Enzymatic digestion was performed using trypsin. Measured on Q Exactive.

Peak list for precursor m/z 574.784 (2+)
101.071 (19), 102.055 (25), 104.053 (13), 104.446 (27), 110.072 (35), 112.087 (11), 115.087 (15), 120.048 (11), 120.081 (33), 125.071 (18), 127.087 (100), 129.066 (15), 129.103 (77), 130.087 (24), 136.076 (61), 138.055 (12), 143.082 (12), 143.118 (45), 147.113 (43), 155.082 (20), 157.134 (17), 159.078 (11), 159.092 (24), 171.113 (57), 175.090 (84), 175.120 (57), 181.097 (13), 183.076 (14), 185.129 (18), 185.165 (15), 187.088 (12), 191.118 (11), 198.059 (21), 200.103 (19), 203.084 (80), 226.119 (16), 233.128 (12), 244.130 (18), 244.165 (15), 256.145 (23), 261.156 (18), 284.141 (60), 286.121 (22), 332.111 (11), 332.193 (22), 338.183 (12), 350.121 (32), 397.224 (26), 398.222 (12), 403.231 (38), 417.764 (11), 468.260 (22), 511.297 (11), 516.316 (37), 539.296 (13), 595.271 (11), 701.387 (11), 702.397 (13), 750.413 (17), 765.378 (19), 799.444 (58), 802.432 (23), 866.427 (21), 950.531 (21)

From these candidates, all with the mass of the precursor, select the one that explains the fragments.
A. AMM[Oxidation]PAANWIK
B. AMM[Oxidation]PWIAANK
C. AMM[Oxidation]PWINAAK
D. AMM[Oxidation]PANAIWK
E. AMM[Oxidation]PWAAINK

B, that is, AMM[Oxidation]PWIAANK. Matches (b and y ions) = 5 for A, 9 for B, 7 for C, 5 for D and 7 for E.

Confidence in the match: 99%
Assignments:
147.113 y1
261.156 y2
332.193 y3
403.231 y4
516.316 y5
702.397 y6
799.444 y7
203.084 b2
350.121 b3
129.103 y1-H2O
130.087 y1-NH3
244.130 y2-NH3
286.121 b3-CH4SO
332.111 b3-H2O
175.090 a2
397.224 internal PWI
468.260 internal PWIA
539.296 internal PWIAA
104.053 M immonium
159.092 W immonium